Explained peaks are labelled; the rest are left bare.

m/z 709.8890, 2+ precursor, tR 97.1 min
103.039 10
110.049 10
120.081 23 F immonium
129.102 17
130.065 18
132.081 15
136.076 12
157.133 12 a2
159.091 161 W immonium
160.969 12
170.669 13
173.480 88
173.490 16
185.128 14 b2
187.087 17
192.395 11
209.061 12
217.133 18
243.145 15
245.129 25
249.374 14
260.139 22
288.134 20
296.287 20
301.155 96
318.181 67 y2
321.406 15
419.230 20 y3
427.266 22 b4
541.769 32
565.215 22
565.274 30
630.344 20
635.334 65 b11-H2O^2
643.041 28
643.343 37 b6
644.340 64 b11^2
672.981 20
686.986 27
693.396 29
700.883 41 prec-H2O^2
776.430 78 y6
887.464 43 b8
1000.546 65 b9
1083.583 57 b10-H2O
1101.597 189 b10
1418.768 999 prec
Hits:
1. ALNKSEPFLTWL - confident
Molecular formula: C68H103N15O18
Mass error: +2.0 ppm
Cleavages seen: 7 of 11
Source protein: WW domain-containing transcription regulator protein 1 (WWTR1, Q9GZV5)
Protein positions: 389-400
Protein's organism: Homo sapiens
Precursor neutral mass: 1417.763 Da

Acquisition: Organism: Homo sapiens. The sample: run type: fraction series; strain: SK-N-MC expressing HLA-A*02:01; material: cells; health: Ewing sarcoma; treatment: untreated; extract: HLA class I peptides (bb7.2 immunoprecipitation); fraction: 7. Prep note: protease digestion skipped. The instrument was Orbitrap Fusion.